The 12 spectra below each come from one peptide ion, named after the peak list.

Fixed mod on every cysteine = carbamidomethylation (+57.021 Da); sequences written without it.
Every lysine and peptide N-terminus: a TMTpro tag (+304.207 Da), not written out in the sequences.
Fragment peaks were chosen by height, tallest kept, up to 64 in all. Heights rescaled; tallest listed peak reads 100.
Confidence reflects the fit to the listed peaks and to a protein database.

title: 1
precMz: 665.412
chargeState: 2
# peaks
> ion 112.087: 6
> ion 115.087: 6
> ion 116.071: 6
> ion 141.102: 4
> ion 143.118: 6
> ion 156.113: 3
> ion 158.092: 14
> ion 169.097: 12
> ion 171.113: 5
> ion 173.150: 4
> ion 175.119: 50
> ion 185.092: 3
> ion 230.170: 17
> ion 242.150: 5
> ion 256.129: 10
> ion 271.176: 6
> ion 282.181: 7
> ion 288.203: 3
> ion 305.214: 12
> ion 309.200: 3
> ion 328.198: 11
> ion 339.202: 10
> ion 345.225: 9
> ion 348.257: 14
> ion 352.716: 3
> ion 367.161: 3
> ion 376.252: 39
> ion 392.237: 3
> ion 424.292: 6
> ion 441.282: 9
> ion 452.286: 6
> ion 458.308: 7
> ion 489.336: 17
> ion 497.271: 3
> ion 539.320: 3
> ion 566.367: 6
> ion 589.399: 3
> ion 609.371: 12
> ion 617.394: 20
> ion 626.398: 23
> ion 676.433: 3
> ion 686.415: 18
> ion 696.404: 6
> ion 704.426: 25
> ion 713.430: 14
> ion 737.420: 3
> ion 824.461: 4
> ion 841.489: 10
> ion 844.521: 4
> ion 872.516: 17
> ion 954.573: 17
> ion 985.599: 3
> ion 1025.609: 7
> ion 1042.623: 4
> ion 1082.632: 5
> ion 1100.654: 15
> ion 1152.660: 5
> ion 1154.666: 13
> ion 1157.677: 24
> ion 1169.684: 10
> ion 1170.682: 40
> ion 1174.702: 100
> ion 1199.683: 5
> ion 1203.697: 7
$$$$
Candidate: ALQSPALGLR [very strong]
Mods: only the fixed ones
Formula: C53[13C]7H105N15[15N]2O16
Protein: Ras GTPase-activating-like protein IQGAP1 (IQGAP1, P46940)
Interpreted peaks: 175.119 = y1 | 376.252 = b1 | 704.426 = b4 | 626.398 = y6 | 617.394 = b3 | 686.415 = b4-H2O | 489.336 = b2 | 872.516 = b6 | 954.573 = y9 | 713.430 = y7 | 158.092 = y1-NH3 | 348.257 = a1 | 609.371 = y6-NH3 | 305.214 = intact tag | 169.097 = internal-PA | 328.198 = y3-NH3 | 841.489 = y8 | 256.129 = internal-SPA | 339.202 = internal-PALG | 441.282 = y4-NH3 | 345.225 = y3 | 282.181 = internal-PAL | 458.308 = y4 | 112.087 = Imm-R-NH3 | 452.286 = internal-PALGL | 271.176 = y2-NH3 | 696.404 = y7-NH3 | 143.118 = internal-LG-CO | 171.113 = internal-LG | 242.150 = internal-LQ | 1042.623 = b8 | 141.102 = internal-PA-CO | 844.521 = a6 | 824.461 = y8-NH3 | 185.092 = internal-SP | 676.433 = a4 | 288.203 = y2 | 985.599 = b7 | 589.399 = a3

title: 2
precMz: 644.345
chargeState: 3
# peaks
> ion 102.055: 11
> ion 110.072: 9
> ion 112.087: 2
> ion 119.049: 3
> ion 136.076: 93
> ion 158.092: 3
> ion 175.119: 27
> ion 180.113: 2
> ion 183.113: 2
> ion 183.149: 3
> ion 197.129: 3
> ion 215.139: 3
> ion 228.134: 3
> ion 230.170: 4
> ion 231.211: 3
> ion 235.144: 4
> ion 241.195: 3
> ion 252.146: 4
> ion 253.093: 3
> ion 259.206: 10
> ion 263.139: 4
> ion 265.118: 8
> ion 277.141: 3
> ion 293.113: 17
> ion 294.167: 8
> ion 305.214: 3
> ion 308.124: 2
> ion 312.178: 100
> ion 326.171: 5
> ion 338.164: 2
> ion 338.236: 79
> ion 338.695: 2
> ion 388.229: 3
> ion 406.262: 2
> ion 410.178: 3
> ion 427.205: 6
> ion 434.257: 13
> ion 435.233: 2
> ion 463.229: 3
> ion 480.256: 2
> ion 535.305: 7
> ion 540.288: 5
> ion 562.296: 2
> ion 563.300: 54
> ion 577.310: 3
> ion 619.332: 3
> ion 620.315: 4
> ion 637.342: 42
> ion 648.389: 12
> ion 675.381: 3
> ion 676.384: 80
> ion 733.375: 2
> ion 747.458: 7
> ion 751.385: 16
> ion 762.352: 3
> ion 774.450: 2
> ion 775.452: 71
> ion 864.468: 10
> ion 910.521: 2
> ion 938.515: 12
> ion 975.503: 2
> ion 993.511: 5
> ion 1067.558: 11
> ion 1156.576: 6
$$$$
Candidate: EELVYELNPLDHR [very strong]
Mods: only the fixed ones
Formula: C80[13C]7H136N20[15N]2O27
Interpreted peaks: 312.178 = y2 | 136.076 = Imm-Y | 676.384 = b3 | 775.452 = b4 | 563.300 = b2 | 637.342 = y5 | 175.119 = y1 | 293.113 = internal-YE | 751.385 = y6 | 434.257 = b1 | 648.389 = a3 | 938.515 = b5 | 102.055 = Imm-E | 1067.558 = b6 | 864.468 = y7 | 110.072 = Imm-H | 265.118 = internal-YE-CO | 294.167 = y2-H2O | 535.305 = a2 | 747.458 = a4 | 1156.576 = y9 | 427.205 = y3 | 540.288 = y4 | 326.171 = internal-PLD | 993.511 = y8 | 235.144 = internal-VY-CO | 263.139 = internal-VY | 620.315 = y5-NH3 | 253.093 = internal-DH | 158.092 = y1-NH3 | 619.332 = y5-H2O | 410.178 = y3-NH3 | 305.214 = intact tag | 228.134 = internal-LN | 463.229 = internal-PLDH | 910.521 = a5 | 975.503 = y8-H2O | 733.375 = y6-H2O | 406.262 = a1 | 112.087 = Imm-R-NH3

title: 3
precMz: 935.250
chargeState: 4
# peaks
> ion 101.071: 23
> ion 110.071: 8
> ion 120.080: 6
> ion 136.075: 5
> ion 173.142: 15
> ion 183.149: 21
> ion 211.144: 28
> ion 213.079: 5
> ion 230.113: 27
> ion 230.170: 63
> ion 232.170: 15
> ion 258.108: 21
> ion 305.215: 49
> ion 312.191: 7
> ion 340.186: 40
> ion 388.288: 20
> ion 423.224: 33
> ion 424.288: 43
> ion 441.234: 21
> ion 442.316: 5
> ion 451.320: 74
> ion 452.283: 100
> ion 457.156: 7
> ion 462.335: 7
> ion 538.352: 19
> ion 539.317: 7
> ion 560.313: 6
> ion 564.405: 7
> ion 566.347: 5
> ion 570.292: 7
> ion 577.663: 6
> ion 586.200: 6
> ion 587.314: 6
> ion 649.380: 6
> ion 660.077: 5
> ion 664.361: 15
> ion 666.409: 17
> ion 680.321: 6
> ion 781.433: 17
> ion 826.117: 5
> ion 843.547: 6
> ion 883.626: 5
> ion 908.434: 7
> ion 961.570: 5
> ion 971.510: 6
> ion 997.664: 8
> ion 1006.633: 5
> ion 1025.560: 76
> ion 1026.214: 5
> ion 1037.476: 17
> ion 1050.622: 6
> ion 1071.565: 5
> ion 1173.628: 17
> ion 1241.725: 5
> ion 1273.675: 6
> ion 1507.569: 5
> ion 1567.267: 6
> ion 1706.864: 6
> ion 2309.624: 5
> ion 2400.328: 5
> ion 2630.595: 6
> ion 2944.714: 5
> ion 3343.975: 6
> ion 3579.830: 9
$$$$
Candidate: FPDEDEILEKDEALEDEDNKK [strong]
Mods: only the fixed ones
Formula: C139[13C]28H265N29[15N]8O57
Protein: Eukaryotic translation initiation factor 2 subunit 2 (EIF2S2, P20042)
Interpreted peaks: 452.283 = b1 | 1025.560 = y18 3+ | 451.320 = y1 | 305.215 = intact tag | 424.288 = a1 | 1037.476 = b6 | 664.361 = b3 | 997.664 = y3 | 457.156 = internal-PDED | 908.434 = b5 | 120.080 = Imm-F | 586.200 = internal-PDEDE | 1241.725 = y5 | 883.626 = y2 | 442.316 = y2 2+

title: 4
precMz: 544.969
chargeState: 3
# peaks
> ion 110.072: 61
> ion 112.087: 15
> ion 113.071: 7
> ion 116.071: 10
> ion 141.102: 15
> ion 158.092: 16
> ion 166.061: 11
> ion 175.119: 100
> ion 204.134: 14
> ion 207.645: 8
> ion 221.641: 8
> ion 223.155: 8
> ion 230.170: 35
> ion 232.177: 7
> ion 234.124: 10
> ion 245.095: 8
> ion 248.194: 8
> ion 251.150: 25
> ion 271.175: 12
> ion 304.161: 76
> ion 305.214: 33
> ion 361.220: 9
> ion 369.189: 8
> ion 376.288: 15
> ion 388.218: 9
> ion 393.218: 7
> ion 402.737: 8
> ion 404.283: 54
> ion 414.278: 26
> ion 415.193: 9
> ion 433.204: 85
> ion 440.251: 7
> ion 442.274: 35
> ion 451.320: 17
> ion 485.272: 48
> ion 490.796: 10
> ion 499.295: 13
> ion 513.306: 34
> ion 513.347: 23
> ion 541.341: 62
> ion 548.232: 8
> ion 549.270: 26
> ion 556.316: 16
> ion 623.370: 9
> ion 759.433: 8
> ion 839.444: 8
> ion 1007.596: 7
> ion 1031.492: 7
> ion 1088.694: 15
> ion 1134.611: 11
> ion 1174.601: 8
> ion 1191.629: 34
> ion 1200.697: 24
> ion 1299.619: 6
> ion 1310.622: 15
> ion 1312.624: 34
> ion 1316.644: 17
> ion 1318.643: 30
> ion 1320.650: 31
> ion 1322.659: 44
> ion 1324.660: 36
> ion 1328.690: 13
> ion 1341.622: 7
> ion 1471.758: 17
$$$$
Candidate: HGGPKDEER [very strong]
Mods: only the fixed ones
Formula: C57[13C]14H115N17[15N]4O22
Protein: Superoxide dismutase [Cu-Zn] (SOD1, P00441)
Interpreted peaks: 175.119 = y1 | 433.204 = y3 | 304.161 = y2 | 110.072 = Imm-H | 442.274 = b1 | 1191.629 = y8 | 305.214 = intact tag | 414.278 = a1 | 1200.697 = b6 | 556.316 = b3 | 158.092 = y1-NH3 | 112.087 = Imm-R-NH3 | 499.295 = b2 | 1134.611 = y7 | 415.193 = y3-H2O | 221.641 = b1 2+ | 548.232 = y4 | 1174.601 = y8-NH3

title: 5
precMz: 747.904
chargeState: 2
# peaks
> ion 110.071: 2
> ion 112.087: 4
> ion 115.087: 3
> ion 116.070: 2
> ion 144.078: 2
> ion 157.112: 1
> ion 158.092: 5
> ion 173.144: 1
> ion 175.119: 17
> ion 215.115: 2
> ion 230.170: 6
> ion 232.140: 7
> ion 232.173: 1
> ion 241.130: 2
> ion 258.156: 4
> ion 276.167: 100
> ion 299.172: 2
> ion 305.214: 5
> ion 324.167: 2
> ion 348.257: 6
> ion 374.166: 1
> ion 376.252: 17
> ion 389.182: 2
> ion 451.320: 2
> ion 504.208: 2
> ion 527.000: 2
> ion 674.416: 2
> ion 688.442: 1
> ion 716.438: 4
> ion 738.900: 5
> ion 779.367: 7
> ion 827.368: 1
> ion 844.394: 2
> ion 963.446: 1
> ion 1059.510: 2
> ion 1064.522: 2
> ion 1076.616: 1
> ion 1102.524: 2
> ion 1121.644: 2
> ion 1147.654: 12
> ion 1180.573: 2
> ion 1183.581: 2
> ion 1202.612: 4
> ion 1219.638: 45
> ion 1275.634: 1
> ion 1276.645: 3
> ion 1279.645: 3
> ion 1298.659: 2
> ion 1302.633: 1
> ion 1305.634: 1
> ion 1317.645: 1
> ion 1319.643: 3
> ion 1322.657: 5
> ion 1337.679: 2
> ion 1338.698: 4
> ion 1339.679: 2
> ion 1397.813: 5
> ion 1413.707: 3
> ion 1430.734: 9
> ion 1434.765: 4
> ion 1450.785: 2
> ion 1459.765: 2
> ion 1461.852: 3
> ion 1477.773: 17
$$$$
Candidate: APSRPYQDTR [strong]
Mods: only the fixed ones
Formula: C58[13C]7H104N18[15N]2O20
Protein: Tight junction protein 2 (TJP2, Q9UDY2)
Interpreted peaks: 276.167 = y2 | 1219.638 = b8 | 175.119 = y1 | 376.252 = b1 | 779.367 = y6 | 348.257 = a1 | 738.900 = precursor-H2O 2+ | 158.092 = y1-NH3 | 305.214 = intact tag | 258.156 = y2-H2O | 1202.612 = b8-NH3 | 716.438 = b4 | 112.087 = Imm-R-NH3 | 1102.524 = y9-NH3 | 389.182 = internal-PYQ | 504.208 = internal-PYQD | 688.442 = a4 | 374.166 = y3-NH3

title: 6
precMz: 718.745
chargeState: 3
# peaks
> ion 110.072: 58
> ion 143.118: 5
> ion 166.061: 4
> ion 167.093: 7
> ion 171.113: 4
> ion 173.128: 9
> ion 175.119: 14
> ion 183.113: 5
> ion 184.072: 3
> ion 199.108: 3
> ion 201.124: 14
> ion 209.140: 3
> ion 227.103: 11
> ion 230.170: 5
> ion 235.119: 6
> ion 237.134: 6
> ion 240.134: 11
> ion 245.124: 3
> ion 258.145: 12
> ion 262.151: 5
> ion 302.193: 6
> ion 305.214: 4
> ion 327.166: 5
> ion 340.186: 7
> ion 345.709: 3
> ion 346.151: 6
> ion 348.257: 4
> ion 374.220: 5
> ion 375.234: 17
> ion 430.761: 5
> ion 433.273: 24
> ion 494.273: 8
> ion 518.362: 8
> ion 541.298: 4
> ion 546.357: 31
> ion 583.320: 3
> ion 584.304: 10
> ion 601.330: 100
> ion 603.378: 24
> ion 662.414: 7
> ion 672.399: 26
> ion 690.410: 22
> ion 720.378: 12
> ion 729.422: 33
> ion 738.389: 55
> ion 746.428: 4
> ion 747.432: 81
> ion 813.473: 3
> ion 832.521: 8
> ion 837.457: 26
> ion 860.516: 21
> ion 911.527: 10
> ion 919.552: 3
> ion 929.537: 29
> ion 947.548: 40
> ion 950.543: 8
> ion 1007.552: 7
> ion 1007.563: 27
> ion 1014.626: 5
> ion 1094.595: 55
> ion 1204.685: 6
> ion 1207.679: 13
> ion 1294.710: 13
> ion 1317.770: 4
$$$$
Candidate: AGLGSGLSLSGLVHPELSR [very strong]
Mods: only the fixed ones
Formula: C88[13C]7H161N25[15N]2O29
Protein: Very long-chain specific acyl-CoA dehydrogenase, mitochondrial (ACADVL, P49748)
Interpreted peaks: 601.330 = y5 | 747.432 = b6 | 110.072 = Imm-H | 738.389 = y6 | 1094.595 = y10 | 947.548 = b8 | 729.422 = b6-H2O | 546.357 = b3 | 929.537 = b8-H2O | 1007.563 = y9 | 672.399 = b5-H2O | 837.457 = y7 | 603.378 = b4 | 433.273 = b2 | 690.410 = b5 | 860.516 = b7 | 375.234 = y3 | 175.119 = y1 | 201.124 = internal-LS | 1294.710 = y12 | 1207.679 = y11 | 258.145 = internal-LGS | 720.378 = y6-H2O | 227.103 = internal-PE | 240.134 = internal-LGS-H2O | 584.304 = y5-NH3 | 173.128 = internal-LS-CO | 832.521 = a7 | 950.543 = y8 | 518.362 = a3 | 662.414 = a5 | 340.186 = internal-PEL | 235.119 = internal-HP | 237.134 = internal-VH | 1204.685 = b11 | 143.118 = internal-GL-CO | 262.151 = y2 | 183.113 = internal-LS-H2O | 305.214 = intact tag | 1317.770 = b12 | 348.257 = a1 | 171.113 = internal-GL | 245.124 = y2-NH3 | 919.552 = a8 | 199.108 = internal-PE-CO | 209.140 = internal-VH-CO | 583.320 = y5-H2O

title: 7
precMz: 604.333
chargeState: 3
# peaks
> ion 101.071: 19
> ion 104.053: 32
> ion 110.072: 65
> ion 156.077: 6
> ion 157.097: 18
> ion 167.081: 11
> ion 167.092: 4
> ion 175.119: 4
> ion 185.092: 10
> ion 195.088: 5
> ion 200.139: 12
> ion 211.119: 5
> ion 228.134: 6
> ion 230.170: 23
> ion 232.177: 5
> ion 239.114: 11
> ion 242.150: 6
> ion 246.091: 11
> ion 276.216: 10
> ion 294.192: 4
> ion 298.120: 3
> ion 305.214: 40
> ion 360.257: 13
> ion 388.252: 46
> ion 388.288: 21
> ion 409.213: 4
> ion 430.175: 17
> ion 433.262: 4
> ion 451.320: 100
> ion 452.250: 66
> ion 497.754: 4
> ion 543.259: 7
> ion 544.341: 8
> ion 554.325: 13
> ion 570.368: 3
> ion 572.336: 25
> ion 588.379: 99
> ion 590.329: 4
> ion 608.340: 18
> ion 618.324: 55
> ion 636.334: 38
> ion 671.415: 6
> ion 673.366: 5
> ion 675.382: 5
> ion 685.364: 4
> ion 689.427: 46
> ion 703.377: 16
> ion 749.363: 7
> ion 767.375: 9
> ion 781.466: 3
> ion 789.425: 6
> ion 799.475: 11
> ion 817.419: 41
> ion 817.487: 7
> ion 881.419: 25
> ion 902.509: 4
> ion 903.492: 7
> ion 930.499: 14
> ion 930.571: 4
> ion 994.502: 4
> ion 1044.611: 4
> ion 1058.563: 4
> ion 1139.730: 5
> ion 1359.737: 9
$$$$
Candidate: M(ox)PSMNIQTHK [very strong]
Mods: oxidation on M1
Formula: C65[13C]14H133N17[15N]4O22S2
Protein: Neuroblast differentiation-associated protein AHNAK (AHNAK, Q09666)
Interpreted peaks: 451.320 = y1 | 588.379 = y2 | 452.250 = b1 | 110.072 = Imm-H | 618.324 = b3-H2O | 689.427 = y3 | 817.419 = b5-CH4SO | 305.214 = intact tag | 636.334 = b3 | 104.053 = Imm-M | 572.336 = b3-CH4SO | 881.419 = b5 | 101.071 = Imm-Q | 608.340 = a3 | 157.097 = internal-PS-CO | 430.175 = internal-PSMN | 703.377 = b4-CH4SO | 930.499 = b6-CH4SO | 200.139 = internal-NI-CO | 239.114 = internal-TH | 799.475 = y4-H2O | 246.091 = internal-MN | 167.081 = internal-PS-H2O | 185.092 = internal-PS | 767.375 = b4 | 1359.737 = y9 | 817.487 = y4 | 543.259 = internal-PSMNI | 749.363 = b4-H2O | 671.415 = y3-H2O | 228.134 = internal-NI | 242.150 = internal-IQ | 211.119 = internal-TH-CO | 1058.563 = b7-CH4SO | 1044.611 = y6 | 930.571 = y5 | 994.502 = b6 | 570.368 = y2-H2O

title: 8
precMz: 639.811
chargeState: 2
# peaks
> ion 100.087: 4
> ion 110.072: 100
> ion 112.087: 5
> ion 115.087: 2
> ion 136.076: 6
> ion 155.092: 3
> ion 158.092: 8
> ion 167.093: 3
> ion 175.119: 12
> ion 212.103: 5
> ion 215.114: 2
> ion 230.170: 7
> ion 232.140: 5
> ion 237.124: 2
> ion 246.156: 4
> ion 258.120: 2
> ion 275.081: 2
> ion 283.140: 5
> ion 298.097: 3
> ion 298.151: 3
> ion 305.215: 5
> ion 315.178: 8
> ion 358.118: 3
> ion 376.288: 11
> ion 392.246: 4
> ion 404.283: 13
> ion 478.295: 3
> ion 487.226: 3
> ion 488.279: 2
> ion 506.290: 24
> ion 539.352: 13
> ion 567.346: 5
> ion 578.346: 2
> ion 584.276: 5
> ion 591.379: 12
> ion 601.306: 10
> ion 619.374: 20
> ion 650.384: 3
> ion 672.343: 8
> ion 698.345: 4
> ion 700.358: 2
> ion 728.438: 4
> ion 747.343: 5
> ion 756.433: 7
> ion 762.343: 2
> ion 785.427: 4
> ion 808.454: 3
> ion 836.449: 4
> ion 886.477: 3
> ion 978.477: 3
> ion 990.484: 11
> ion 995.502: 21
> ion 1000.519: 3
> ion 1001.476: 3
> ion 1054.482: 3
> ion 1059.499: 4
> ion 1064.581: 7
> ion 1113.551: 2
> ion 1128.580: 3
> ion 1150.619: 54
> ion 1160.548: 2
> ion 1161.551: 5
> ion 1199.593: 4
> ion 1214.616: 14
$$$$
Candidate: VYM(ox)GEM(ox)GR [strong]
Mods: oxidation on M3 and oxidation on M6
Formula: C47[13C]7H88N12[15N]2O17S2
Protein: NADPH--cytochrome P450 reductase (POR, P16435)
Interpreted peaks: 539.352 = a2 | 404.283 = b1 | 175.119 = y1 | 376.288 = a1 | 158.092 = y1-NH3 | 315.178 = y3-CH4SO | 136.076 = Imm-Y | 305.215 = intact tag | 112.087 = Imm-R-NH3 | 232.140 = y2 | 567.346 = b2 | 836.449 = b5-CH4SO | 650.384 = b3-CH4SO | 215.114 = y2-NH3

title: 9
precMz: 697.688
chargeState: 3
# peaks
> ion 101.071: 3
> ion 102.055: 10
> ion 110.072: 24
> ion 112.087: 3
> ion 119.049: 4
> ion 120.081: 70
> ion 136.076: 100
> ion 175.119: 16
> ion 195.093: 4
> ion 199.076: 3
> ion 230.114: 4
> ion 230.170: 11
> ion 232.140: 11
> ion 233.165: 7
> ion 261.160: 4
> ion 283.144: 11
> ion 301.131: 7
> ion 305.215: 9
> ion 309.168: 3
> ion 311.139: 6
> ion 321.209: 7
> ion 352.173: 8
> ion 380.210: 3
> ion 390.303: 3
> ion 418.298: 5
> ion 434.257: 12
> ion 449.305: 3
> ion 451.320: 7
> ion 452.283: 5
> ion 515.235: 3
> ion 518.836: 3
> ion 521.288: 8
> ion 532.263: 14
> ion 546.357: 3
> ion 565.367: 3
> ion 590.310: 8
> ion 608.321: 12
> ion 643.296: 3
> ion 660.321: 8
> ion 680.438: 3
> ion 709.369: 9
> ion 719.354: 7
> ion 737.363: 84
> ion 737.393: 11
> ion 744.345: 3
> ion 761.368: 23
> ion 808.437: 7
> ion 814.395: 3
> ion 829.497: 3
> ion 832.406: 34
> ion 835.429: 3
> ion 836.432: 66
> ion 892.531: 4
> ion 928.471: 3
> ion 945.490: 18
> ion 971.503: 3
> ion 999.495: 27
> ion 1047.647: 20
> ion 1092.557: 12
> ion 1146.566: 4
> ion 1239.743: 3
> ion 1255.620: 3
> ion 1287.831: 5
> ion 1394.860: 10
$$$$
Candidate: ESSEVYFLATQYHGR [very strong]
Mods: only the fixed ones
Formula: C88[13C]7H140N22[15N]2O29
Protein: rRNA methyltransferase 2, mitochondrial (MRM2, Q9UI43)
Interpreted peaks: 136.076 = Imm-Y | 737.363 = b4 | 120.081 = Imm-F | 836.432 = b5 | 832.406 = y7 | 999.495 = b6 | 110.072 = Imm-H | 761.368 = y6 | 945.490 = y8 | 175.119 = y1 | 532.263 = y4 | 608.321 = b3 | 1092.557 = y9 | 434.257 = b1 | 232.140 = y2 | 283.144 = internal-YF-CO | 102.055 = Imm-E | 305.215 = intact tag | 709.369 = a4 | 660.321 = y5 | 590.310 = b3-H2O | 521.288 = b2 | 352.173 = y3-NH3 | 719.354 = b4-H2O | 301.131 = internal-YH | 808.437 = a5 | 233.165 = internal-FL-CO | 311.139 = internal-YF | 230.114 = internal-TQ | 1146.566 = b7 | 261.160 = internal-FL | 1255.620 = y10 | 814.395 = y7-H2O | 971.503 = a6 | 101.071 = Imm-Q | 928.471 = y8-NH3 | 643.296 = y5-NH3 | 515.235 = y4-NH3 | 744.345 = y6-NH3 | 112.087 = Imm-R-NH3

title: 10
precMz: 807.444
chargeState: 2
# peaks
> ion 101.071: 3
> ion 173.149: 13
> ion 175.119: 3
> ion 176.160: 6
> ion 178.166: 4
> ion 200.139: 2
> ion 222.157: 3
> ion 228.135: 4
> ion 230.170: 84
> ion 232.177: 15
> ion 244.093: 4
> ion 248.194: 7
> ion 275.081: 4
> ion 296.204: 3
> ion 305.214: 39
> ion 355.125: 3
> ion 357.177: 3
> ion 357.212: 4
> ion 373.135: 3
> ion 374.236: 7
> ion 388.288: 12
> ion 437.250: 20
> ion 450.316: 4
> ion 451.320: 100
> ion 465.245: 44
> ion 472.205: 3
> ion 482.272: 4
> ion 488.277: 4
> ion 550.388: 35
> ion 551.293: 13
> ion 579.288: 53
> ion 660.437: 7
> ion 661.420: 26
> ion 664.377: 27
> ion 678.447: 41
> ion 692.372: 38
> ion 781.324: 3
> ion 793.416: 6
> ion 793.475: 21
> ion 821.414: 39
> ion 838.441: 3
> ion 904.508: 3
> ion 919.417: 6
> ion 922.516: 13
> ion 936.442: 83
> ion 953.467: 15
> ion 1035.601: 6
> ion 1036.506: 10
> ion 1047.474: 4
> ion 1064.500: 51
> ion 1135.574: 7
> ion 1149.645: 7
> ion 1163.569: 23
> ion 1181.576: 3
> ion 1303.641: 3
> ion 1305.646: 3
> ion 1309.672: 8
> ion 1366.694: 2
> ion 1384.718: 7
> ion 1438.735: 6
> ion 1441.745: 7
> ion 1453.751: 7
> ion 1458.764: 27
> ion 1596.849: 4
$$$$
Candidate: CNLEDQVK [very strong]
Mods: only the fixed ones
Formula: C56[13C]14H118N14[15N]4O22S
Protein: Transport and Golgi organization protein 1 homolog (MIA3, Q5JRA6)
Interpreted peaks: 451.320 = y1 | 936.442 = b5 | 579.288 = b2 | 1064.500 = b6 | 465.245 = b1 | 678.447 = y3 | 305.214 = intact tag | 821.414 = b4 | 692.372 = b3 | 550.388 = y2 | 664.377 = a3 | 661.420 = y3-NH3 | 1163.569 = b7 | 793.475 = y4 | 437.250 = a1 | 922.516 = y5 | 551.293 = a2 | 1036.506 = a6 | 660.437 = y3-H2O | 1135.574 = a7 | 1149.645 = y7 | 793.416 = a4 | 1035.601 = y6 | 919.417 = b5-NH3 | 244.093 = internal-DQ | 1047.474 = b6-NH3 | 228.135 = internal-NL | 904.508 = y5-H2O | 357.177 = internal-NLE | 101.071 = Imm-Q | 472.205 = internal-NLED | 373.135 = internal-EDQ | 355.125 = internal-EDQ-H2O | 200.139 = internal-NL-CO

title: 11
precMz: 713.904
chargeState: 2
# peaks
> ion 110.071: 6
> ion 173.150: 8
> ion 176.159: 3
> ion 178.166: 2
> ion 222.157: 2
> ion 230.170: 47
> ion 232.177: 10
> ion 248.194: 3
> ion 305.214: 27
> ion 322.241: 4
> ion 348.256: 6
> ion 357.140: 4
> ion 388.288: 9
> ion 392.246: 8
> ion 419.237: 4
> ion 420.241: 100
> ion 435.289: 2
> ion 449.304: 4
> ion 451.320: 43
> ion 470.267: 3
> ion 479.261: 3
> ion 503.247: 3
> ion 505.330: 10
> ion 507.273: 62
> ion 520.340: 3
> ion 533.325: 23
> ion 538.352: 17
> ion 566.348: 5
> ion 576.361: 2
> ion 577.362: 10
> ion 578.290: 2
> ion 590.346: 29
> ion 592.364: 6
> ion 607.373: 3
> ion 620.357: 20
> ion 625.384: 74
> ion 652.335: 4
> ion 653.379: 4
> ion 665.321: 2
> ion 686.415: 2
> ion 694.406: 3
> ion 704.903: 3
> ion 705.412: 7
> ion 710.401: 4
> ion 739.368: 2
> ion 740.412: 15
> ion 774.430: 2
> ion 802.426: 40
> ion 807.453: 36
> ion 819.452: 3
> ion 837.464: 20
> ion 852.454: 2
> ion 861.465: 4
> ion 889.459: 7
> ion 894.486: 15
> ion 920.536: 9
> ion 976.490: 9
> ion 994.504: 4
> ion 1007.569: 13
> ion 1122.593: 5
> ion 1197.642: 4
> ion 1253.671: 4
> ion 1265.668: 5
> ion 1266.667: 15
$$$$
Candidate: SDLPGSDK [very strong]
Mods: only the fixed ones
Formula: C49[13C]14H105N11[15N]4O21
Protein: Na(+)/H(+) exchange regulatory cofactor NHE-RF2 (NHERF2, Q15599)
Interpreted peaks: 507.273 = b2 | 451.320 = y1 | 807.453 = y5 | 305.214 = intact tag | 620.357 = b3 | 976.490 = b7 | 920.536 = y6 | 392.246 = b1 | 592.364 = a3 | 566.348 = y2 | 357.140 = internal-PGSD | 710.401 = y4 | 653.379 = y3 | 861.465 = b6 | 704.903 = precursor-H2O 2+ | 774.430 = b5

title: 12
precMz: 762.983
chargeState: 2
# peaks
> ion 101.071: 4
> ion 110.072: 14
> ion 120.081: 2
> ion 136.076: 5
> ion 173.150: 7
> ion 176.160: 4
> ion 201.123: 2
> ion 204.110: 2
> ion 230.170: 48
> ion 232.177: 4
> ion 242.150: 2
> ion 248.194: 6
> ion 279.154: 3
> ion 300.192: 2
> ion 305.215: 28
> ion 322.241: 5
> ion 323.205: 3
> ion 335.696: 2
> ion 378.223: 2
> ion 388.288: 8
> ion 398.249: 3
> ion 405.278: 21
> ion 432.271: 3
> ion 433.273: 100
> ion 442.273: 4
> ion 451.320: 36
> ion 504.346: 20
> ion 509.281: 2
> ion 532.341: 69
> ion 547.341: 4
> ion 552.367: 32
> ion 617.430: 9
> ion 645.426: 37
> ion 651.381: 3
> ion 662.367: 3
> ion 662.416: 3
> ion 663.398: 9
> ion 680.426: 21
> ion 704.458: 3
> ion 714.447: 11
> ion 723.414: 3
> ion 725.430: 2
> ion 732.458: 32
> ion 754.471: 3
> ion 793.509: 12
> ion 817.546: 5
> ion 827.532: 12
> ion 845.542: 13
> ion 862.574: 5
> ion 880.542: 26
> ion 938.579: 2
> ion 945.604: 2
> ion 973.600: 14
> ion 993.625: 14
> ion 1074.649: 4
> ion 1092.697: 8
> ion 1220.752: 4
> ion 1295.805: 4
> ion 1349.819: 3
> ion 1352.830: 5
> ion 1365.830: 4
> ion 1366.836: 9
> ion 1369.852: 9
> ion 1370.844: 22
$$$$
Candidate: QVISLQTK [very strong]
Mods: only the fixed ones
Formula: C56[13C]14H123N13[15N]4O19
Protein: DNA mismatch repair protein Msh6 (MSH6, P52701)
Interpreted peaks: 433.273 = b1 | 532.341 = b2 | 645.426 = b3 | 451.320 = y1 | 552.367 = y2 | 732.458 = b4 | 305.215 = intact tag | 880.542 = y5 | 680.426 = y3 | 405.278 = a1 | 504.346 = a2 | 973.600 = b6 | 993.625 = y6 | 845.542 = b5 | 827.532 = b5-H2O | 793.509 = y4 | 714.447 = b4-H2O | 663.398 = y3-NH3 | 617.430 = a3 | 1092.697 = y7 | 817.546 = a5 | 101.071 = Imm-Q | 1074.649 = b7 | 662.416 = y3-H2O | 704.458 = a4 | 754.471 = precursor-NH3 2+ | 201.123 = internal-IS | 300.192 = internal-VIS | 242.150 = internal-LQ | 945.604 = a6

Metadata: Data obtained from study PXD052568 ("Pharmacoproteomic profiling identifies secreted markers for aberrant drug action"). Origin (species): Homo sapiens. The digest was prepared with trypsin.